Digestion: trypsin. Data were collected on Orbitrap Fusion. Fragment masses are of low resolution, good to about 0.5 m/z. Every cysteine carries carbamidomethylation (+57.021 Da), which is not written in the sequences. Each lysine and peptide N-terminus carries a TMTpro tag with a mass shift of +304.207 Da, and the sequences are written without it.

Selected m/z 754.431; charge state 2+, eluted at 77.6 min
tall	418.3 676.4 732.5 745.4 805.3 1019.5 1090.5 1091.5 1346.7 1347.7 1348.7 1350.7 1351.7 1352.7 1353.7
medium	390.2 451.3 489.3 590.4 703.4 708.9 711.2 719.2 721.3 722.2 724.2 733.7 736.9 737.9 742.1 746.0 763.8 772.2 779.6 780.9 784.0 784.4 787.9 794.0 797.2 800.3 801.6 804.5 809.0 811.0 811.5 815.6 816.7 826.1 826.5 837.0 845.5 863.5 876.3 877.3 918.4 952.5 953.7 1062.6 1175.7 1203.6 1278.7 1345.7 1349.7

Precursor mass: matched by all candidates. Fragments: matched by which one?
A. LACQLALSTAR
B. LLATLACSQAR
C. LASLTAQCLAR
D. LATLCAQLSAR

D, i.e. LATLCAQLSAR.

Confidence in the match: 0.99
Labelled peaks:
390.2 → a1+
418.3 → b1+
489.3 → b2+
590.4 → b3+
703.4 → b4+
745.4 → prec-H2O++
805.3 → y7+
845.5 → b5-H2O+
863.5 → b5+
918.4 → y8+
1019.5 → y9+
1062.6 → b7+
1090.5 → y10+
1091.5 → y10+ isotope
1175.7 → b8+